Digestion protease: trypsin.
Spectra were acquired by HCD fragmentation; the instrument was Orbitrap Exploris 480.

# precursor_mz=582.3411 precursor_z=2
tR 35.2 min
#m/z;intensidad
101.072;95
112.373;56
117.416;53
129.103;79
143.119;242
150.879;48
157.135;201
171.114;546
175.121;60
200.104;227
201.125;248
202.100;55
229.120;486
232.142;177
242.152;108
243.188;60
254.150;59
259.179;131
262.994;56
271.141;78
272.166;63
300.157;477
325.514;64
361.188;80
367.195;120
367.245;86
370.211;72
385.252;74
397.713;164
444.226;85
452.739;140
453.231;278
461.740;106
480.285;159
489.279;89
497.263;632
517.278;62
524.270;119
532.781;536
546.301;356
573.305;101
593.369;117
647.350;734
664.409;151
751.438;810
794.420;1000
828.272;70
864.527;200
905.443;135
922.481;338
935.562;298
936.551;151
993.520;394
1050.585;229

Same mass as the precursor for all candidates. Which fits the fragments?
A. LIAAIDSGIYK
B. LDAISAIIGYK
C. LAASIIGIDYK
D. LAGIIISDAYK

The peptide is LDAISAIIGYK (B).

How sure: almost certain
Fragment ions:
480.29 → y(4)
593.37 → y(5)
664.41 → y(6)
751.44 → y(7)
864.53 → y(8)
935.56 → y(9)
1050.59 → y(10)
229.12 → b(2)
300.16 → b(3)
129.10 → y(1)-H2O
201.13 → a(2)
272.17 → a(3)